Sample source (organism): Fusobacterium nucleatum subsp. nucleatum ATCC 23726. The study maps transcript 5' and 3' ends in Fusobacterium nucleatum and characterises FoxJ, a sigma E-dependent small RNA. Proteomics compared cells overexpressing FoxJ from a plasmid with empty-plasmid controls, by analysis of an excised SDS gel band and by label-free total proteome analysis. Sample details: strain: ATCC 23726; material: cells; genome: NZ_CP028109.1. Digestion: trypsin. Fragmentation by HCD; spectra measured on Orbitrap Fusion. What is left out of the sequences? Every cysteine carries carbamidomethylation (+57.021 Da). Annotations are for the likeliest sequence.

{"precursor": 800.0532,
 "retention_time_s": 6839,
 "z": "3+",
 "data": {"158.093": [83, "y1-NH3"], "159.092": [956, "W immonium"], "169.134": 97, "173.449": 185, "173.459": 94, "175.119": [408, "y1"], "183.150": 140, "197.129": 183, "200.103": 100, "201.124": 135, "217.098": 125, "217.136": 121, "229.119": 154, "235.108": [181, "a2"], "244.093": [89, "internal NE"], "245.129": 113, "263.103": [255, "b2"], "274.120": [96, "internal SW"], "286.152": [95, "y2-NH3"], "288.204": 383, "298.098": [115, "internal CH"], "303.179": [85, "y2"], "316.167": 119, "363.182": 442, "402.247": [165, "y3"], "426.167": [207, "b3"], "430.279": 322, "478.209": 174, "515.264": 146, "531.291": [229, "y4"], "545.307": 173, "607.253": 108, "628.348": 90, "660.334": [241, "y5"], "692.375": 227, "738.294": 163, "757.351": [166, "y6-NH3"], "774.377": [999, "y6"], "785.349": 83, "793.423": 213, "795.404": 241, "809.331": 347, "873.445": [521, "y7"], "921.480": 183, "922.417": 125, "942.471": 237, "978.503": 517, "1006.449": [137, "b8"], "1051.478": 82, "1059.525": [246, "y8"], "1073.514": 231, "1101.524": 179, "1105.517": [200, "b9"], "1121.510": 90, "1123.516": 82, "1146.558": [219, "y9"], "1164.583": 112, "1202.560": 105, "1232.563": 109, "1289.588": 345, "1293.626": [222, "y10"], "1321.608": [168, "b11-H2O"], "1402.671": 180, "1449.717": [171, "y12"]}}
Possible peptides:
  FDYIICHGVFSWVNEEVQR	90%
Modifications: only the fixed ones | Formula: C110H156N28O31S | Share of listed intensity explained: 46% | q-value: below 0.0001 | Source protein: Methyltransferase domain protein (HMPREF0397_0624, D5RBN9) | Taxon: Fusobacterium nucleatum | Precursor neutral mass: 2397.138 Da | Residues whose order the peaks leave open: F1-D2, I4-H7
Likely co-fragmented peptide: LDSVGYHSLEMWGGATFDAALR (3+, m/z 799.38): b2 229.119, y2 288.204, y4 430.279, y5 545.307, y6 692.375, y7 793.423, y9 921.480, y10 978.503, b10 1101.524, y11 1164.583, b11 1232.563